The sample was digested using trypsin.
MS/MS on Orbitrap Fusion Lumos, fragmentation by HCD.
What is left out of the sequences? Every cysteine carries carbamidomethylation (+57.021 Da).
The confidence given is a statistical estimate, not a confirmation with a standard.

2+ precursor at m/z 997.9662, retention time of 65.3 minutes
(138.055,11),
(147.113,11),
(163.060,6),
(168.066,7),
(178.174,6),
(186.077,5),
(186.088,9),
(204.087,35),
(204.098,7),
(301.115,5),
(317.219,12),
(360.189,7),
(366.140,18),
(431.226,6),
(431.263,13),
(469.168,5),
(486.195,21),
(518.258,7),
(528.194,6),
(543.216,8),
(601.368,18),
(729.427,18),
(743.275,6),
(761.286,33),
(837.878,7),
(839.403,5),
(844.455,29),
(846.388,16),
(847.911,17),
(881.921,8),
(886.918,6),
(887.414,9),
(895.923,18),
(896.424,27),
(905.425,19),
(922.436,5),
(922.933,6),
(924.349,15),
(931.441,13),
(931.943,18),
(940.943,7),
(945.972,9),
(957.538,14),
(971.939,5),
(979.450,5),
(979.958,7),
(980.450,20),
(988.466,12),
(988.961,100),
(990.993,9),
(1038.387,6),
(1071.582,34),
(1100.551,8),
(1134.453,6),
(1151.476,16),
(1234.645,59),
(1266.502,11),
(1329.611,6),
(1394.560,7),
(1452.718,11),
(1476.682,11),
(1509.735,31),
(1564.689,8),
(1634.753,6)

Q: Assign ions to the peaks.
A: 147.11 (y1 +K), 317.22 (y3 +GI), 431.26 (y4 +N), 601.37 (y6 +GL), 729.43 (y7 +Q), 844.46 (y8 +D), 957.54 (y9 +L), 1071.58 (y10 +N), 1234.65 (y11 +Y), 1452.72 (y12 +W[Dioxidation]), 1509.74 (y13 +G), 847.91 (y15++ +GQ), 905.43 (y16++ +D), 940.94 (y17++ +A), 186.09 (b2 +NA), 301.12 (b3 +D), 486.20 (b5 +GQ), 543.22 (b6 +G), 761.29 (b7 +W[Dioxidation]), 924.35 (b8 +Y), 1038.39 (b9 +N), 1151.48 (b10 +L), 1266.50 (b11 +D), 1394.56 (b12 +Q), 839.40 (y15-NH3++), 896.42 (y16-H2O++), 931.94 (y17-H2O++), 469.17 (b5-NH3), 743.28 (b7-H2O), 1134.45 (b10-NH3), 988.96 (parent-H2O++)

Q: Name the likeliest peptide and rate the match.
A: NADGQGW[Dioxidation]YNLDQGLNGIK
Certainty: high

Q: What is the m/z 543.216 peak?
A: Peak at m/z 543.216, assigned b6: the first 6 residues (NADGQG), charge 1+.